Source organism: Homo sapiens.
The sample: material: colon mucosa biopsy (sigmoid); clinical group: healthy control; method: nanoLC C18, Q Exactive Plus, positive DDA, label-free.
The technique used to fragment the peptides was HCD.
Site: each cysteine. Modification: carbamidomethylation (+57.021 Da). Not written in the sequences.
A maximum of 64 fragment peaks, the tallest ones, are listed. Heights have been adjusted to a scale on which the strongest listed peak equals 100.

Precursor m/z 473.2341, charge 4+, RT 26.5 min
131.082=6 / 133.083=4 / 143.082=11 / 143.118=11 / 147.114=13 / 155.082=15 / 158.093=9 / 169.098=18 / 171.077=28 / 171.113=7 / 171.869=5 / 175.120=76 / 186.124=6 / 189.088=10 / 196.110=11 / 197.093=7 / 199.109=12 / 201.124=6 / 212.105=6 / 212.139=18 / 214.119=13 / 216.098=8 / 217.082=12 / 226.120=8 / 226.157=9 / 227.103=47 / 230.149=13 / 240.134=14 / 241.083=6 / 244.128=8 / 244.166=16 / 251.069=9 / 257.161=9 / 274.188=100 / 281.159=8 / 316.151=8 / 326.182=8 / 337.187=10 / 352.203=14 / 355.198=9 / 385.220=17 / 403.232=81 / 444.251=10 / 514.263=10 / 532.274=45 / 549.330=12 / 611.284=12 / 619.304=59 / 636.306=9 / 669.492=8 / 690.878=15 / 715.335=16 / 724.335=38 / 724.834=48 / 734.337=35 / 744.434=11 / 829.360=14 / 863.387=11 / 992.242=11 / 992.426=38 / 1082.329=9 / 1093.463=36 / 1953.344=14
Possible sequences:
#1 VNTKPEKTEEDSEEVR [high]
Modifications: none | Chemical formula: C77H128N22O33 | Calculated monoisotopic mass: 1888.9014 Da | Precursor error: +3.1 ppm | Protein's organism: Homo sapiens | Order taken from the database: V1-N2, T3-K4, P5-E6
Peak assignments: 158.093: y1-17; 175.120: y1; 186.124: a2; 189.088: SE-28 internal; 196.110: b2-18; 197.093: b2-17; 199.109: PE-28 internal; 212.139: TK-18 internal; 214.119: b2; 216.098: NT internal; 217.082: SE internal; 226.157: KP internal; 227.103: PE internal; 230.149: TK internal; 257.161: y2-17; 274.188: y2; 326.182: b6-18^2; 337.187: KPE-18 internal; 355.198: KPE internal; 385.220: y3-18; 403.232: y3; 514.263: y4-18; 532.274: y4; 611.284: y10^2; 619.304: y5; 636.306: b11^2; 715.335: y12-18^2; 724.335: y12^2; 724.834: y12^2 iso1; 734.337: y6; 863.387: y7; 992.426: y8; 1093.463: y9